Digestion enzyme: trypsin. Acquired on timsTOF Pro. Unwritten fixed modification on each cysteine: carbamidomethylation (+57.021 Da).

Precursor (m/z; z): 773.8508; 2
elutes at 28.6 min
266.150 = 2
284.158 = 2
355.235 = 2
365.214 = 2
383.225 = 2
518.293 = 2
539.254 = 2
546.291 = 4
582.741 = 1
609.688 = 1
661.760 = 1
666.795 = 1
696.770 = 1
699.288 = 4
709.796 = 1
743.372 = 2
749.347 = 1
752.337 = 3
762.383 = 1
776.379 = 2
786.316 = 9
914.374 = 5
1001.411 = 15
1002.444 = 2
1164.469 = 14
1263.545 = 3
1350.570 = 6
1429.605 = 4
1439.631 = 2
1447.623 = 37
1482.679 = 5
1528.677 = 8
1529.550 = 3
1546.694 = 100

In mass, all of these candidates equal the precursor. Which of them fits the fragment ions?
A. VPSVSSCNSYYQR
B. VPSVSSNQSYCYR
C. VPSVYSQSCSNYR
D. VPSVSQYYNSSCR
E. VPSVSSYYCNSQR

C

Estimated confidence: high
Marked peaks: 266.15: b3-H2O, 284.16: b3, 355.24: a4, 365.21: b4-H2O, 383.23: b4, 518.29: a5, 539.25: y4, 546.29: b5, 582.74: y9++, 666.80: y11-H2O++, 699.29: y5, 743.37: b7-H2O, 786.32: y6, 914.37: y7, 1001.41: y8, 1164.47: y9, 1263.55: y10, 1350.57: y11, 1429.61: y12-H2O, 1447.62: y12, 1546.69: p